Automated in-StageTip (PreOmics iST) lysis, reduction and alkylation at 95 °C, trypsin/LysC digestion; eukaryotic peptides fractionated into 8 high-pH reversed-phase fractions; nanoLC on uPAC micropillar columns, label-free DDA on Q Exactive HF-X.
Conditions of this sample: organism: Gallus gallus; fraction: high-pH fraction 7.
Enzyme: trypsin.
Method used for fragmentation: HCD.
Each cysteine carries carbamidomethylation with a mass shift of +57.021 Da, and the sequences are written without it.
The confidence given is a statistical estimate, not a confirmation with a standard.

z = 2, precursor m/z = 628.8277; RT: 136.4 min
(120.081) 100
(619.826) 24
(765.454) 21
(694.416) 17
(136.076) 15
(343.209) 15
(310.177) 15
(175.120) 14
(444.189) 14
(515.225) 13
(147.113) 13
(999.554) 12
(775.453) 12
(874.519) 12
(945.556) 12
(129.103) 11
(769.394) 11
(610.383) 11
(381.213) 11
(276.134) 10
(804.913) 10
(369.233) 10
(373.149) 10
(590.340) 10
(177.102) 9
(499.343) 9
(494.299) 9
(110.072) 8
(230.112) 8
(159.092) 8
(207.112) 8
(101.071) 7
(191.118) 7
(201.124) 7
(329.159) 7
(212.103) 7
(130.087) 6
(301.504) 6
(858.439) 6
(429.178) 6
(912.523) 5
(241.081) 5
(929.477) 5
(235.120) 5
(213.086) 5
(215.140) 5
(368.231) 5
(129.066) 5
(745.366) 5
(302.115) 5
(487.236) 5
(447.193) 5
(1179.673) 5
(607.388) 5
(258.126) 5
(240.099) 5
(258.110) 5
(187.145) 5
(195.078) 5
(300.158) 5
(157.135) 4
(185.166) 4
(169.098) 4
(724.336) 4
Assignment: QESFASILAYK (almost certain)
Explained intensity: 49% | Cleavages seen: 9 of 10 | Observed mass: 1255.641 Da | Stretches of unproven order: Q1-E2
Peak annotations:
(120.081) 100 immonium F
(619.826) 24 precursor-H2O²⁺
(765.454) 21 y7
(694.416) 17 y6
(136.076) 15 immonium Y
(343.209) 15 ?
(310.177) 15 y2
(175.120) 14 ?
(444.189) 14 ?
(515.225) 13 ?
(147.113) 13 y1
(999.554) 12 y9
(775.453) 12 ?
(874.519) 12 ?
(945.556) 12 ?
(129.103) 11 y1-H2O
(769.394) 11 ?
(610.383) 11 ?
(381.213) 11 y3
(276.134) 10 ?
(804.913) 10 ?
(369.233) 10 ?
(373.149) 10 ?
(590.340) 10 ?
(177.102) 9 ?
(499.343) 9 ?
(494.299) 9 y4
(110.072) 8 ?
(230.112) 8 a2
(159.092) 8 ?
(207.112) 8 ?
(101.071) 7 a1
(191.118) 7 ?
(201.124) 7 int SI
(329.159) 7 ?
(212.103) 7 ?
(130.087) 6 y1-NH3
(301.504) 6 ?
(858.439) 6 b8-H2O
(429.178) 6 ?
(912.523) 5 y8
(241.081) 5 b2-NH3
(929.477) 5 b9-H2O
(235.120) 5 ?
(213.086) 5 ?
(215.140) 5 ?
(368.231) 5 ?
(129.066) 5 ?
(745.366) 5 ?
(302.115) 5 ?
(487.236) 5 ?
(447.193) 5 ?
(1179.673) 5 ?
(607.388) 5 y5
(258.126) 5 ?
(240.099) 5 b2-H2O
(258.110) 5 b2
(187.145) 5 ?
(195.078) 5 ?
(300.158) 5 ?
(157.135) 4 ?
(185.166) 4 ?
(169.098) 4 ?
(724.336) 4 ?